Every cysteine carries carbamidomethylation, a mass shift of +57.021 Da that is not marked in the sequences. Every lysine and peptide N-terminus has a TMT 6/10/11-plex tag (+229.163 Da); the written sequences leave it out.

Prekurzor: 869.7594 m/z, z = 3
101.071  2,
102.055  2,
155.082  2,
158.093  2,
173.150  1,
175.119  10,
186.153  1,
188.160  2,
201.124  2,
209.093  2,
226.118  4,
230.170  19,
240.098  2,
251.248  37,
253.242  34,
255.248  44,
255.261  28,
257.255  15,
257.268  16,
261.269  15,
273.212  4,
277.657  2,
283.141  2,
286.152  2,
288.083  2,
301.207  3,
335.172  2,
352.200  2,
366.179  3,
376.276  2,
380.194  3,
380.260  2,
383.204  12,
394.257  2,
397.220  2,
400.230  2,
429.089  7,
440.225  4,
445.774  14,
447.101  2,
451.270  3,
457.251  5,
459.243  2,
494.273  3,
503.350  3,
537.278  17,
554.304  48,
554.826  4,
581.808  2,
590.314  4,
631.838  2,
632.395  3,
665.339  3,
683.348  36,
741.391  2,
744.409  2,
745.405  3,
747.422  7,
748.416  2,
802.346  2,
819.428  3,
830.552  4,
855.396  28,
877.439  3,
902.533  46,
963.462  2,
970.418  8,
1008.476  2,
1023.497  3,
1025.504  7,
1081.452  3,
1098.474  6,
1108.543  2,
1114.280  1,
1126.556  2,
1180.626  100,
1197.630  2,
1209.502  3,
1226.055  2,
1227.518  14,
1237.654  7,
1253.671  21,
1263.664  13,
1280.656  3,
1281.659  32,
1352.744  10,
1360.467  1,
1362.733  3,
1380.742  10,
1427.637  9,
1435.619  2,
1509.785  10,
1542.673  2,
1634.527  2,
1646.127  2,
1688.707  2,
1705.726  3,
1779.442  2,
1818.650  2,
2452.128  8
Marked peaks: Imm-Q at 101.071; Imm-E at 102.055; internal PG at 155.082; y1-NH3 at 158.093; y1 at 175.119; internal TV at 201.124; internal PQ at 226.118; whole tag at 230.170; a1 at 273.212; y5++ at 277.657; internal GPQ at 283.141; y2-NH3 at 286.152; internal DGD at 288.083; b1 at 301.207; internal PGPQ at 380.194; y3-NH3 at 383.204; b3++ at 394.257; y3 at 400.230; y4-NH3 at 440.225; y4 at 457.251; y5-NH3 at 537.278; y5 at 554.304; b6-H2O++ at 581.808; y6-H2O at 665.339; y6 at 683.348; b10++ at 819.428; y8 at 855.396; b4 at 902.533; y9 at 970.418; y10-NH3 at 1081.452; y10 at 1098.474; b6 at 1180.626; y11-H2O at 1209.502; y11 at 1227.518; b7-H2O at 1263.664; a8 at 1352.744; b8-H2O at 1362.733; b8 at 1380.742; y13 at 1427.637; b9 at 1509.785; y14 at 1542.673; y15-NH3 at 1688.707; y15 at 1705.726
Potential peptides:
1. AKEDYDTVEQDGDEPGPQR, 99%
Modifications: only the fixed ones
Chemical formula: C104[13C]8H173N27[15N]2O42
Theoretical neutral mass: 2606.2502 Da
Precursor mass error: +2.4 ppm
Bonds covered: 14 of 18
From protein: RNA-binding protein 8A (A0A3Q2DF62)
Protein positions: 48-66
Protein's organism: Cyprinodon variegatus
Precursor neutral mass: 2606.256 Da
Order not shown by the fragments: K2-E3, T7-V8, G12-D13, P17-Q18

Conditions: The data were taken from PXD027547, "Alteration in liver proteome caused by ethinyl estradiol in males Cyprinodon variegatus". The sample is from Cyprinodon variegatus. The study asks how the synthetic estrogen ethinyl estradiol changes the liver proteome of adult male sheepshead minnow. Fish were exposed to 100 ng/L ethinyl estradiol or a DMSO solvent control for 7 days. Five pools per treatment, each of three fish, were labelled in one TMT10-plex set and split into 8 fractions. Experimental condition: run type: fraction series; material: liver; sex: male; TMT mix: 5 ethinyl estradiol 100 ng/L pools and 5 solvent control (DMSO) pools; time: 7 days exposure. Digestion of the proteins employed trypsin. The spectra were recorded on LTQ Orbitrap Elite.